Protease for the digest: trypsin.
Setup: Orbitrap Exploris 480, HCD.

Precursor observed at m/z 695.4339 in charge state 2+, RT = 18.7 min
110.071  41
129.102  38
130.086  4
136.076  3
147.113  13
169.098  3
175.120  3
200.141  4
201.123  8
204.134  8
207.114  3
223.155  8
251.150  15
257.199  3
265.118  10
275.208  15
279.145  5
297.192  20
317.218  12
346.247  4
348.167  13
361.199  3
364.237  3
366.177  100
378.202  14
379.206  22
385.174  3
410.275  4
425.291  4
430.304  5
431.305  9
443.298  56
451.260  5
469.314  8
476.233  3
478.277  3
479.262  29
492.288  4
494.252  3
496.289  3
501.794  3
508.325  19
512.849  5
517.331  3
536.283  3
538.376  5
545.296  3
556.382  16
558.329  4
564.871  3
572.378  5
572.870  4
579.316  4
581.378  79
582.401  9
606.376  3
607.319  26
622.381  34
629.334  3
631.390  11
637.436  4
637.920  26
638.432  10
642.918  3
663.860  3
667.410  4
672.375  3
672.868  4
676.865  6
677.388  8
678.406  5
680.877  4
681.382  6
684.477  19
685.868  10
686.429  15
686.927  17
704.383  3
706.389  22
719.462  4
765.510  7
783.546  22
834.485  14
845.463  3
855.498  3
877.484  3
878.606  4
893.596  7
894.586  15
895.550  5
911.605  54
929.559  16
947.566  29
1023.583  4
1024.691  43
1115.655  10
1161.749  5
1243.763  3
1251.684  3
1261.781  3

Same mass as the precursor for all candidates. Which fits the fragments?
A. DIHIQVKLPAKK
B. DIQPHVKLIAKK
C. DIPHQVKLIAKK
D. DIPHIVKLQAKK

Choice A, DIHIQVKLPAKK. b and y ions matched to peaks: 23 for A, 10 for B, 10 for C and 10 for D.

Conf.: 99%
Matched peaks:
  110.071 H immonium
  129.102 y1-H2O
  130.086 y1-NH3
  147.113 y1
  169.098 int. PA
  200.141 int. AK
  201.123 a2
  223.155 int. IH-CO
  251.150 int. IH
  257.199 y2-H2O
  275.208 y2
  297.192 int. PAK
  346.247 y3
  348.167 b3-H2O
  364.237 int. IHI
  366.177 b3
  379.206 int. HIQ
  410.275 int. KLPA
  425.291 y4-H2O
  443.298 y4
  469.314 int. IQVK
  478.277 int. HIQV
  479.262 b4
  512.849 y9++
  556.382 y5
  558.329 b10++
  572.870 y10-NH3++
  581.378 y10++
  607.319 b5
  622.381 b11++
  637.920 y11++
  684.477 y6
  686.429 precursor-H2O++
  686.927 precursor-NH3++
  706.389 b6
  783.546 y7
  834.485 b7
  894.586 y8-NH3
  911.605 y8
  929.559 b8-H2O
  947.566 b8
  1024.691 y9
  1115.655 b10
  1161.749 y10
  1243.763 b11